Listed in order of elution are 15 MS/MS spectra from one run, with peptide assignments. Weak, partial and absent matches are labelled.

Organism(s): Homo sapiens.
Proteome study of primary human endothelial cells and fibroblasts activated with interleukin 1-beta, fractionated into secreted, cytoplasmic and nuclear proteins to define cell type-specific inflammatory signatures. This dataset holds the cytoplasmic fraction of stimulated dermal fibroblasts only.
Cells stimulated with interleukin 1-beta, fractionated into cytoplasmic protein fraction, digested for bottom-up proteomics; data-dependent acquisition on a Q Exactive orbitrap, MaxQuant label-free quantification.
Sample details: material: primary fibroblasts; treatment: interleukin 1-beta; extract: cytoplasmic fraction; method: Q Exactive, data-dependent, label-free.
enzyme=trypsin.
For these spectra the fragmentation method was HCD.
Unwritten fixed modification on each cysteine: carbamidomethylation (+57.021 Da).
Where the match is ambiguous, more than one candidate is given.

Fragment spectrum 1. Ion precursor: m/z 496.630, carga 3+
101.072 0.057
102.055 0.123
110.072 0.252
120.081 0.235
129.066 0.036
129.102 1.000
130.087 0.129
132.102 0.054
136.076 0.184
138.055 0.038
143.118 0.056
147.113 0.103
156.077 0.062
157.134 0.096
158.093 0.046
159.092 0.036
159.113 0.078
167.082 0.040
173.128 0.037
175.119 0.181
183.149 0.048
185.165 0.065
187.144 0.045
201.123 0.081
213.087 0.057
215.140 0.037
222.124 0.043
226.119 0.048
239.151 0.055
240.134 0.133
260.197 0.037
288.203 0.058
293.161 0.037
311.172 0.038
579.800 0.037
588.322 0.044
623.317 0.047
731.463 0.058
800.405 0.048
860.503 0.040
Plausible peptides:
1. EKALSVETEKLLK (strong)
Ions assigned:
102.055	a1
129.102	y1-H2O
130.087	y1-NH3
147.113	y1
187.144	y3^2+
240.134	b2-H2O
260.197	y2
311.172	b3-H2O
731.463	y6
860.503	y7

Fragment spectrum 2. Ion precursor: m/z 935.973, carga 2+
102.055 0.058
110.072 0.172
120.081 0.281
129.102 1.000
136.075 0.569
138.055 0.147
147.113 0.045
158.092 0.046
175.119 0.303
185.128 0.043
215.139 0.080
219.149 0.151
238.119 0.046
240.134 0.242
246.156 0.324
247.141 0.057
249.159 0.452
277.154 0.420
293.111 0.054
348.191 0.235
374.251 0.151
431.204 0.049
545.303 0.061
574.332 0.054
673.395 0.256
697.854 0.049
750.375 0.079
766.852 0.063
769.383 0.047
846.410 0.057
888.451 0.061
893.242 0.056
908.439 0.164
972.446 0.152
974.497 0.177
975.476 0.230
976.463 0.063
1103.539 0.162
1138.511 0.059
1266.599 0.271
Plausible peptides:
1. YLAEKYEWDVAEARK (very strong)
Ions assigned:
102.055	imm E
129.102	y1-H2O
136.075	imm Y
147.113	y1
185.128	int. LA
249.159	a2
277.154	b2
293.111	int. YE
348.191	b3
374.251	y3
574.332	y5
673.395	y6
697.854	y11^2+
750.375	b6-H2O
974.497	y8
1103.539	y9
1266.599	y10

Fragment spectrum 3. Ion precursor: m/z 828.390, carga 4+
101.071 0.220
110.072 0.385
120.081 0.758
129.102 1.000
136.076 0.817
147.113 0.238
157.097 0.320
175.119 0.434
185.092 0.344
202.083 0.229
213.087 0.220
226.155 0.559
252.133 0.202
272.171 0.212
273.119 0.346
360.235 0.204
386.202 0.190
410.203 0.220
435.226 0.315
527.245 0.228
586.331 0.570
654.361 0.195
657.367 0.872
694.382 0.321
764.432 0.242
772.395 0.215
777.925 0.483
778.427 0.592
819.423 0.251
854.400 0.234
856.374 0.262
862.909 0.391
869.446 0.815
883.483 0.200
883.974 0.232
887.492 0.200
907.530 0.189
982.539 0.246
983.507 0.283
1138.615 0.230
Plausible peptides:
1. ASNLEN(+0.98)STYDLYTIPKDADSQNPDAPEGKR (moderate)
2. ASNLENSTYDLYTIPKDADSQNPDAPEGKR selected as M+1 (very weak)
Ions assigned for the leading candidate:
101.071	imm Q
136.076	imm Y
175.119	y1
273.119	b3
360.235	y3
386.202	b4
435.226	y8^2+
527.245	int. PKDAD
586.331	y5
657.367	y6
772.395	y7
854.400	y16-NH3^2+
862.909	y16^2+
869.446	y8

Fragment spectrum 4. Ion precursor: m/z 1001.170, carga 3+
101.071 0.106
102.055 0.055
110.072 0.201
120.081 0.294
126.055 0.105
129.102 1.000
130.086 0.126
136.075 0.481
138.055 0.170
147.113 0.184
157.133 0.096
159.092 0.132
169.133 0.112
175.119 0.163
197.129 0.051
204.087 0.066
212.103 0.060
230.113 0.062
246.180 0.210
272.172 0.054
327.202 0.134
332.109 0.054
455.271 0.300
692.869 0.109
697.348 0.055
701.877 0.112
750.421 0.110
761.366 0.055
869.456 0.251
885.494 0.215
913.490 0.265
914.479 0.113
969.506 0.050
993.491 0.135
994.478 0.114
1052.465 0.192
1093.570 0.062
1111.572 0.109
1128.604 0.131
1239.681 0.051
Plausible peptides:
1. ALNRPPTYPTKYFGCELGAQTQFDVK (strong)
Ions assigned:
101.071	imm Q
102.055	imm E
120.081	imm F
129.102	y1-H2O
130.086	y1-NH3
136.075	imm Y
147.113	y1
157.133	a2
212.103	int. QT-H2O
230.113	int. QT
246.180	y2
327.202	int. PTK
455.271	b4
692.869	b12-H2O^2+
701.877	b12^2+
750.421	b7
885.494	a8
913.490	b8
993.491	y9
1093.570	b10-H2O
1111.572	b10
1239.681	b11

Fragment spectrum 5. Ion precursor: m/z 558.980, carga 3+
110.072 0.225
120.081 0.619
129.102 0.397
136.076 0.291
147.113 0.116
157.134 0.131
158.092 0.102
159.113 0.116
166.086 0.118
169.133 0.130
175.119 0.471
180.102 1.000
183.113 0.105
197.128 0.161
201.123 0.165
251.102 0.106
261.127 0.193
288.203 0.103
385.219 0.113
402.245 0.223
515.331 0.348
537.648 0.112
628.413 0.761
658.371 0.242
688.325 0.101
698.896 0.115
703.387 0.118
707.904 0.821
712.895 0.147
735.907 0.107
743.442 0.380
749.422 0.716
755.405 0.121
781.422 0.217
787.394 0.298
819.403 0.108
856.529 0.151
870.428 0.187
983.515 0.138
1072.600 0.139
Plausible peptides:
1. IM(+15.99)VSRSEIDLLNIR (very strong)
Ions assigned:
158.092	y1-NH3
175.119	y1
197.128	b2-CH4SO
261.127	b2
288.203	y2
385.219	y3-NH3
402.245	y3
515.331	y4
537.648	p-CH4SO^3+
628.413	y5
658.371	y11^2+
698.896	y12-H2O^2+
707.904	y12^2+
743.442	y6
749.422	y13-CH4SO^2+
755.405	b7-CH4SO
781.422	y13^2+
819.403	b7
856.529	y7
983.515	b9-CH4SO
1072.600	y9

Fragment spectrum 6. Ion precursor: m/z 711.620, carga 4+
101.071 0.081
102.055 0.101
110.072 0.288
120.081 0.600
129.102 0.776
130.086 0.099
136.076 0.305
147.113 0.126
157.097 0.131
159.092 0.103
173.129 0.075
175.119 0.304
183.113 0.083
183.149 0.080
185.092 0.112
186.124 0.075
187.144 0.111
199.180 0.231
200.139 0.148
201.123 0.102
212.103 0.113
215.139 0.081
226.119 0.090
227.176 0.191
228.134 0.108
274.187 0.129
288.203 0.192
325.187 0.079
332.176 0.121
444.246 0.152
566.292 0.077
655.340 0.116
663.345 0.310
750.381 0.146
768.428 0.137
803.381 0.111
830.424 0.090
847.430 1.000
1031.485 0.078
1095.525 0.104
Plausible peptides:
1. LSKDPNIVIAKMDATANDVPSPYEVR (strong)
Ions assigned:
102.055	imm E
136.076	imm Y
157.097	int. PS-CO
173.129	a2
175.119	y1
183.113	b2-H2O
185.092	int. PS
200.139	int. AK
201.123	b2
212.103	int. PN
228.134	int. NI
274.187	y2
325.187	int. PNI
332.176	y5^2+
444.246	b4
566.292	y4
655.340	b6
663.345	y5
750.381	y6
768.428	b7
847.430	y7

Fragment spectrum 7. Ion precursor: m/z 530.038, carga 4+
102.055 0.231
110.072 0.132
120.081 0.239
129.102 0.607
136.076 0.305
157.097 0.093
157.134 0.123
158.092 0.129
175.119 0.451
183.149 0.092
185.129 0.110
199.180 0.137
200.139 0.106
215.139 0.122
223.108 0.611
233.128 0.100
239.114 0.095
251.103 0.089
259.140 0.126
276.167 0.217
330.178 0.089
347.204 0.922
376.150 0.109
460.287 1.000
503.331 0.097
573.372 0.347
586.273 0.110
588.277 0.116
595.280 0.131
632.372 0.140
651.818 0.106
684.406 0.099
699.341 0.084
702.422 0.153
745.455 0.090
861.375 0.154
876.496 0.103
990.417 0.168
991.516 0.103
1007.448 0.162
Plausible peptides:
1. KAMEGAGTDEKALIEILATR (very strong)
Ions assigned:
102.055	imm E
157.134	int. AL-CO
158.092	y1-NH3
175.119	y1
185.129	int. AL
200.139	b2
259.140	y2-NH3
276.167	y2
330.178	y3-NH3
347.204	y3
460.287	y4
573.372	y5
586.273	b12-H2O^2+
588.277	b6
595.280	b12^2+
651.818	b13^2+
684.406	y6-H2O
702.422	y6
861.375	b9
990.417	b10

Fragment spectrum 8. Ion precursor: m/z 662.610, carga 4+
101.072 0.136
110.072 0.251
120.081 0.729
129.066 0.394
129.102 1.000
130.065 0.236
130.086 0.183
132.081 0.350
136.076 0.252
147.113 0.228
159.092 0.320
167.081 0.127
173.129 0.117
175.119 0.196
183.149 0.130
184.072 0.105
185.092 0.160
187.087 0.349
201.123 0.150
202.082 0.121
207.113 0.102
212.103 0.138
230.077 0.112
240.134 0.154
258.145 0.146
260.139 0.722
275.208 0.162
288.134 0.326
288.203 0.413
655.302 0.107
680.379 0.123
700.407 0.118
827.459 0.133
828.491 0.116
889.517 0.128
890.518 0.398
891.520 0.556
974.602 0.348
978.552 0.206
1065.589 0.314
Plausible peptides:
1. TWN(+0.98)DPSVQQDIKFLPFKVVEKK (very weak)
2. TWNDPSVQ(+0.98)QDIKFLPFKVVEKK (very weak)
3. TWNDPSVQQ(+0.98)DIKFLPFKVVEKK (very weak)
Ions assigned for the leading candidate:
101.072	imm Q
120.081	imm F
129.102	y1-H2O
130.086	y1-NH3
147.113	y1
159.092	imm W
260.139	a2
275.208	y2
288.134	b2
655.302	int. PSVQQD
700.407	int. PFKVVE
974.602	y8

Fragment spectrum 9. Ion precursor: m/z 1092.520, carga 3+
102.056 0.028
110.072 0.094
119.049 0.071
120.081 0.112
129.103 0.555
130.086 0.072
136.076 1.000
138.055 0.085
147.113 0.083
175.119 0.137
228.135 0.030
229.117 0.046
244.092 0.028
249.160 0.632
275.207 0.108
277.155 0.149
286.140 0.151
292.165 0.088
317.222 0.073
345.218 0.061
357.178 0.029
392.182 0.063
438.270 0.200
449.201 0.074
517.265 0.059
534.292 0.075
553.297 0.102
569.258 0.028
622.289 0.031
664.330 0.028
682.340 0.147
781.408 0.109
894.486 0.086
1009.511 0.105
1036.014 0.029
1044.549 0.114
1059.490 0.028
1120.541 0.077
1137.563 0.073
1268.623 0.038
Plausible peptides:
1. YLDGLTAERTSQNSELNN(+0.98)MQDLVEDYKK (very weak)
2. YLDGLTAERTSQN(+0.98)SELNNMQDLVEDYKK (very weak)
3. YLDGLTAERTSQNSELN(+0.98)NMQDLVEDYKK (very weak)
4. YLDGLTAERTSQ(+0.98)NSELNNMQDLVEDYKK (very weak)
Ions assigned for the leading candidate:
102.056	imm E
129.103	y1-H2O
130.086	y1-NH3
136.076	imm Y
147.113	y1
228.135	int. LN
229.117	int. LD
244.092	int. QD
249.160	a2
275.207	y2
277.155	b2
286.140	int. LDG
292.165	int. YK
357.178	int. ELN
392.182	b3
438.270	y3
449.201	b4
553.297	y4
664.330	y5-H2O
682.340	y5
781.408	y6
894.486	y7
1009.511	y8
1120.541	b10
1137.563	y9
1268.623	y10

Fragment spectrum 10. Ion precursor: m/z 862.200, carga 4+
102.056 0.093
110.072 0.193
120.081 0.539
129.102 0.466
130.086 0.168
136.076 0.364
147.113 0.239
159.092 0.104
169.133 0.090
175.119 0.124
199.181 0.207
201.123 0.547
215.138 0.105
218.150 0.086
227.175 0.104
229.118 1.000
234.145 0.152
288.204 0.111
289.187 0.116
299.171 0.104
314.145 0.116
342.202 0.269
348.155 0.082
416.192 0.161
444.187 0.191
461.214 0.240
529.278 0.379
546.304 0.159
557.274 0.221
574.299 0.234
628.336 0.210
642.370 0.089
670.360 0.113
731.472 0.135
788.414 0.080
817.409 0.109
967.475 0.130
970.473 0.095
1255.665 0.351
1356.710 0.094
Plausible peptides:
1. VEIIANDQGNRITPSYVAFTPEGERLIGDAAK selected as M+1 (weak)
Ions assigned:
102.056	imm E
120.081	imm F
129.102	y1-H2O
130.086	y1-NH3
136.076	imm Y
147.113	y1
199.181	int. II-CO
201.123	a2
215.138	int. IT
218.150	y2
227.175	int. II
229.118	b2
289.187	y3
299.171	int. IAN
342.202	b3
348.155	int. PSY
628.336	y12^2+
1255.665	y12
1356.710	y13

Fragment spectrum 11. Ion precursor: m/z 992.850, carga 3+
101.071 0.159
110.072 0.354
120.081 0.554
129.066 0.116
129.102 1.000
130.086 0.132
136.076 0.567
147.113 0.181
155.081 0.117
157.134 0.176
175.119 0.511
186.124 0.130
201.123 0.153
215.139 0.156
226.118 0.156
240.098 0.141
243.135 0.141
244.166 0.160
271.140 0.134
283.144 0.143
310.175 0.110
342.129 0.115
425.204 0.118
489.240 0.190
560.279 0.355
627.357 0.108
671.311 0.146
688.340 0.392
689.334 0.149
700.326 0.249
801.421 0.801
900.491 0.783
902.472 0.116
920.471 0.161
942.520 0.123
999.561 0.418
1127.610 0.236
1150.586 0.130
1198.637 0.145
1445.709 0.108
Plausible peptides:
1. ATKVGKDELFALEQSCAQVVLQAANER selected as M+1 (strong)
Ions assigned:
101.071	imm Q
120.081	imm F
155.081	b2-H2O
175.119	y1
186.124	int. GK
215.139	int. EL-CO
243.135	int. EL
271.140	int. QAA
489.240	y4
560.279	y5
671.311	y6-NH3
688.340	y6
801.421	y7
900.491	y8
942.520	b9
999.561	y9
1127.610	y10
1198.637	y11
1445.709	y13

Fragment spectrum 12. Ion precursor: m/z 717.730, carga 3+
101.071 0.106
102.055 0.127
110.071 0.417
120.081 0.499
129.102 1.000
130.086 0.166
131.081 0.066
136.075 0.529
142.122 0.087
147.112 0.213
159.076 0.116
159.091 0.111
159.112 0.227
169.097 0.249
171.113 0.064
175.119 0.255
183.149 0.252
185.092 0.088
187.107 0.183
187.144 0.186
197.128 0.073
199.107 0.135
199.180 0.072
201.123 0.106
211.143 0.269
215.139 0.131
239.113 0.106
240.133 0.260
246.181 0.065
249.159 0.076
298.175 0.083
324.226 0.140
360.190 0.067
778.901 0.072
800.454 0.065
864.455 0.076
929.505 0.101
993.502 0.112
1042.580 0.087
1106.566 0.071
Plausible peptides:
1. VSASPLLYTLIEKTM(+15.99)QNVK (strong)
Ions assigned:
101.071	imm Q
102.055	imm E
129.102	y1-H2O
130.086	y1-NH3
136.075	imm Y
147.112	y1
159.112	a2
169.097	b2-H2O
187.107	b2
240.133	b3-H2O
246.181	y2
298.175	int. SPL
324.226	int. PLL
800.454	y7-CH4SO
864.455	y7
929.505	y8-CH4SO
993.502	y8
1042.580	y9-CH4SO

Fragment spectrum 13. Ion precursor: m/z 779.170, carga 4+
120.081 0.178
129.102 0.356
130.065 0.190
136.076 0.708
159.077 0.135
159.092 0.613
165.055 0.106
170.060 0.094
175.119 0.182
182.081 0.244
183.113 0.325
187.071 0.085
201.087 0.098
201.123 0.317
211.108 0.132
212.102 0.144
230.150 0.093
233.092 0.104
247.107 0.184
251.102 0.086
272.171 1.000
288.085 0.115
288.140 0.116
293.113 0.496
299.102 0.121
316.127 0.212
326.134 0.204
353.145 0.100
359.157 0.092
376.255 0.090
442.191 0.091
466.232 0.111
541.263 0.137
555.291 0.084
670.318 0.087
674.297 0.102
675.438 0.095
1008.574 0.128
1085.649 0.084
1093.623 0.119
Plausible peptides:
1. EVDADGDLIAVSNLNDSDKLQLLSLVTKK (weak)
Ions assigned:
129.102	y1-H2O
201.123	a2
211.108	b2-H2O
326.134	b3-H2O
376.255	y3
675.438	y6
1008.574	y18^2+
1093.623	y20^2+

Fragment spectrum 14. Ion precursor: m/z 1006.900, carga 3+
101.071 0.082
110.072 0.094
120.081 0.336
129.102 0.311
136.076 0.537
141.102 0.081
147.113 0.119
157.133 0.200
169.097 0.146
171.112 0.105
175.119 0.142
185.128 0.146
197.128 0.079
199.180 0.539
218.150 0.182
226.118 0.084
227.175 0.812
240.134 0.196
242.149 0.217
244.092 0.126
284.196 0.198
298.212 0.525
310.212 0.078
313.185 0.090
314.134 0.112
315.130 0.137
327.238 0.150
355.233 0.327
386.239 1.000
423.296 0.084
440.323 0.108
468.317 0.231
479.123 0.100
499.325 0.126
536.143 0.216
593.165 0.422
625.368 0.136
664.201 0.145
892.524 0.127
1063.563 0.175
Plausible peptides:
1. ILAIGLINEALDEGDAQKTLQALQIPAAK selected as M+1 (weak)
2. ILAIGLINEALDEGDAQKTLQ(+0.98)ALQIPAAK (very weak)
3. ILAIGLIN(+0.98)EALDEGDAQKTLQALQIPAAK (very weak)
4. ILAIGLINEALDEGDAQKTLQALQ(+0.98)IPAAK (very weak)
Ions assigned for the leading candidate:
101.071	imm Q
129.102	y1-H2O
147.113	y1
199.180	a2
218.150	y2
227.175	b2
240.134	int. PAA
242.149	int. AIG
244.092	int. GDA
284.196	int. IGL
298.212	b3
313.185	int. LQA
315.130	int. NEA
355.233	int. LQI
386.239	y4
440.323	a5
468.317	b5
499.325	y5

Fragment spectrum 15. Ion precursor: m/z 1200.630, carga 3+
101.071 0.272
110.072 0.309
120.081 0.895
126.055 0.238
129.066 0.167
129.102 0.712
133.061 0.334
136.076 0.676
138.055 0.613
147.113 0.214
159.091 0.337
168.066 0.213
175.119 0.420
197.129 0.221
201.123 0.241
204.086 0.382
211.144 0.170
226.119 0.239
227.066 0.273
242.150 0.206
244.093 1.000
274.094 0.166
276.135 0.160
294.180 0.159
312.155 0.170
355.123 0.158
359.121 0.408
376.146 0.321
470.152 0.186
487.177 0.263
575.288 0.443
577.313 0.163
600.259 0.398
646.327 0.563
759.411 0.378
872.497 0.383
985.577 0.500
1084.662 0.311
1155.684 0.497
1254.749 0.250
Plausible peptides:
1. DQDQLQAWESEGLFQISQNKVAVLLLAGGQGTR (strong)
Ions assigned:
101.071	imm Q
120.081	imm F
129.066	int. AG
159.091	imm W
175.119	y1
201.123	int. IS
227.066	b2-NH3
242.150	int. QL
244.093	b2
276.135	int. FQ
359.121	b3
470.152	b4-NH3
487.177	b4
575.288	y6
600.259	b5
646.327	y7
759.411	y8
872.497	y9
985.577	y10
1155.684	y12
1254.749	y13